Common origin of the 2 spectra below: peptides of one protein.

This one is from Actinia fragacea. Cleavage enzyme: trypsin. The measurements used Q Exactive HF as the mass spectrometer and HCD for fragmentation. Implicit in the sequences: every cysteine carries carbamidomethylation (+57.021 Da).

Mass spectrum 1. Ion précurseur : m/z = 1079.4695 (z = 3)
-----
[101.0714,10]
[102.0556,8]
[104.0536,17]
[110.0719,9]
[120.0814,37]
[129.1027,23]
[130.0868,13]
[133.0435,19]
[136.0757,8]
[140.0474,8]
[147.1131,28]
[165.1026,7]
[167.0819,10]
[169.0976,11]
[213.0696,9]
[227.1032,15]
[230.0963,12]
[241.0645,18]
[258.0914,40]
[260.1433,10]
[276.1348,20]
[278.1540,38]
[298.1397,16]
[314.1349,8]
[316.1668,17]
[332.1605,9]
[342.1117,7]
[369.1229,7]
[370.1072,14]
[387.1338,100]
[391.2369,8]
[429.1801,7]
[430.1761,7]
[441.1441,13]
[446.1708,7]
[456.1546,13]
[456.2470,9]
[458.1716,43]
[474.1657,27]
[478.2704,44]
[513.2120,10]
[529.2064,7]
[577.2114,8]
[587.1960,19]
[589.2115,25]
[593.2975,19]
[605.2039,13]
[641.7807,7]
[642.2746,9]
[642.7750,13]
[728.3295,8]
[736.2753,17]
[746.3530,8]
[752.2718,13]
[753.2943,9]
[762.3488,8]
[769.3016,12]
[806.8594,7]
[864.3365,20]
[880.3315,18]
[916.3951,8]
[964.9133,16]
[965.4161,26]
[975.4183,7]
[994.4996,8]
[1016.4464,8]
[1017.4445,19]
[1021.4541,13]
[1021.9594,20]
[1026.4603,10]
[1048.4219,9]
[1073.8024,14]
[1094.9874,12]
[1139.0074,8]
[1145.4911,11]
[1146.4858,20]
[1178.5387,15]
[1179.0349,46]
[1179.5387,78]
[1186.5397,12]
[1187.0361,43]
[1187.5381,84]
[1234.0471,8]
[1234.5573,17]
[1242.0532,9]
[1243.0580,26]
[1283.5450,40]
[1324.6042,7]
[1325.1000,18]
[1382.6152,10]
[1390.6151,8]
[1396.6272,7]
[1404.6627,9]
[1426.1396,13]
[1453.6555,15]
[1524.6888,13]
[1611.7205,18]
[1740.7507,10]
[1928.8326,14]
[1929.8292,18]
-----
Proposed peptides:
  CPEAMFQPSFLGMESAGIHETCYN[Deamidated]SIMK - 99%
Explained peaks: [(147.1131, "y(1) +K"), (278.1540, "y(2) +M"), (391.2369, "y(3) +I"), (478.2704, "y(4) +S"), (593.2975, "y(5) +N[Deamidated]"), (916.3951, "y(7) +CY"), (1017.4445, "y(8) +T"), (1146.4858, "y(9) +E"), (1283.5450, "y(10) +H"), (642.2746, "y(10)(2+)"), (1396.6272, "y(11) +I"), (1453.6555, "y(12) +G"), (1524.6888, "y(13) +A"), (1611.7205, "y(14) +S"), (1740.7507, "y(15) +E"), (1928.8326, "y(17) +GM"), (964.9133, "y(17)(2+)"), (1021.4541, "y(18)(2+) +L"), (1094.9874, "y(19)(2+) +F"), (1187.0361, "y(21)(2+) +PS"), (1324.6042, "y(23)(2+) +FQ"), (258.0914, "b(2) +CP"), (387.1338, "b(3) +E"), (458.1716, "b(4) +A"), (589.2115, "b(5) +M"), (736.2753, "b(6) +F"), (864.3365, "b(7) +Q"), (1048.4219, "b(9) +PS"), (129.1027, "y(1)-18"), (130.0868, "y(1)-17"), (260.1433, "y(2)-18"), (1242.0532, "y(22)-18(2+)"), (369.1229, "b(3)-18"), (133.0435, "a(1)"), (230.0963, "a(2)"), (430.1761, "a(4)"), (1073.8024, "prec-17(3+)"), (227.1032, "internal-PE"), (276.1348, "internal-FQ"), (298.1397, "internal-PEA"), (332.1605, "internal-PSF"), (429.1801, "internal-PEAM"), (101.0714, "imm. Q"), (102.0556, "imm. E"), (104.0536, "imm. M"), (110.0719, "imm. H"), (120.0814, "imm. F"), (136.0757, "imm. Y"), (642.7750, "y(10)(2+)+i"), (965.4161, "y(17)(2+)+i"), (1021.9594, "y(18)(2+)+i"), (1187.5381, "y(21)(2+)+i"), (1325.1000, "y(23)(2+)+i"), (1929.8292, "y(17)+i")]

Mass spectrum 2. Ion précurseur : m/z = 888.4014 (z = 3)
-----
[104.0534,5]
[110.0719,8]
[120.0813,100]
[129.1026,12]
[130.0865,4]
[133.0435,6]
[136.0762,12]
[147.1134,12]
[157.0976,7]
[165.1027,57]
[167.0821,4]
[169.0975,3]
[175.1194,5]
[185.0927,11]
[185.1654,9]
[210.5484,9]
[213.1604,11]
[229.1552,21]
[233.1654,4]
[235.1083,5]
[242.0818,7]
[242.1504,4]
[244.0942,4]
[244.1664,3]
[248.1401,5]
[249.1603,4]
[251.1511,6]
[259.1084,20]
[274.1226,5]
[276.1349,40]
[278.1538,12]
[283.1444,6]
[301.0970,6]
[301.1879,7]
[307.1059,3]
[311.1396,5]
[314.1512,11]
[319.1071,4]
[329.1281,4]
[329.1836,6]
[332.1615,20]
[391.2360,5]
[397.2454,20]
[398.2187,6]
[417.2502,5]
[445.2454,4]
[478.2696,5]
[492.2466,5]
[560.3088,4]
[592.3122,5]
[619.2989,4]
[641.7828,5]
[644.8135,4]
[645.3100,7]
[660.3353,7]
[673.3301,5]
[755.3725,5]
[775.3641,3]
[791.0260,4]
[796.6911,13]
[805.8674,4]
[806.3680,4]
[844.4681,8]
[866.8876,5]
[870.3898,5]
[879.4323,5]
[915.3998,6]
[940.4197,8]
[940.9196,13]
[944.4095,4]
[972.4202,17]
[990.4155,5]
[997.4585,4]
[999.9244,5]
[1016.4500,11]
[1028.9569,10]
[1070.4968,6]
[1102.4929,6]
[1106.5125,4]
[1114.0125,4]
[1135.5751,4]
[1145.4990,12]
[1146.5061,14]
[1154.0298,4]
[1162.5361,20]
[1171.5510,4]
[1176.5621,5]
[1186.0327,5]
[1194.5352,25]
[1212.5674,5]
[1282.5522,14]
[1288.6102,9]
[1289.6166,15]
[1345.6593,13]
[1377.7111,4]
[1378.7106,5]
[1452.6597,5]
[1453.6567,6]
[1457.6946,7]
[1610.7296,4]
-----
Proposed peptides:
  FQPSFLGM[Oxidation]ESAGIHETCYNSIMK - 99%
Explained peaks: [(147.1134, "y(1) +K"), (278.1538, "y(2) +M"), (391.2360, "y(3) +I"), (478.2696, "y(4) +S"), (592.3122, "y(5) +N"), (755.3725, "y(6) +Y"), (915.3998, "y(7) +C"), (1016.4500, "y(8) +T"), (1145.4990, "y(9) +E"), (1282.5522, "y(10) +H"), (641.7828, "y(10)(2+)"), (1452.6597, "y(12) +GI"), (1610.7296, "y(14) +SA"), (805.8674, "y(14)(2+)"), (870.3898, "y(15)(2+) +E"), (972.4202, "y(17)(2+) +GM[Oxidation]"), (1028.9569, "y(18)(2+) +L"), (1102.4929, "y(19)(2+) +F"), (1194.5352, "y(21)(2+) +PS"), (796.6911, "y(21)(3+)"), (276.1349, "b(2) +FQ"), (129.1026, "y(1)-18"), (130.0865, "y(1)-17"), (940.4197, "y(17)-64(2+)"), (1070.4968, "y(19)-64(2+)"), (1162.5361, "y(21)-64(2+)"), (1186.0327, "y(21)-17(2+)"), (259.1084, "b(2)-17"), (248.1401, "a(2)"), (157.0976, "internal-PS-28"), (167.0821, "internal-PS-18"), (185.0927, "internal-PS"), (235.1083, "internal-SF"), (242.1504, "internal-AGI"), (251.1511, "internal-IH"), (314.1512, "internal-PSF-18"), (329.1836, "internal-SAGI"), (332.1615, "internal-PSF"), (445.2454, "internal-PSFL"), (104.0534, "imm. M"), (110.0719, "imm. H"), (120.0813, "imm. F"), (133.0435, "imm. C(cam)"), (136.0762, "imm. Y"), (806.3680, "y(14)(2+)+i"), (940.9196, "y(17)-64(2+)+i"), (1146.5061, "y(9)+i"), (1453.6567, "y(12)+i")]

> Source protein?
Actin, cytoplasmic-like (LOC116301916, A0A6P8IJM9, Actinia tenebrosa).

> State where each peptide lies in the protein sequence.
CPEAMFQPSFLGMESAGIHETCYNSIMK (258-285), FQPSFLGMESAGIHETCYNSIMK (263-285).

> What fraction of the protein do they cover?
They account for 28 of the protein's 376 residues (7%).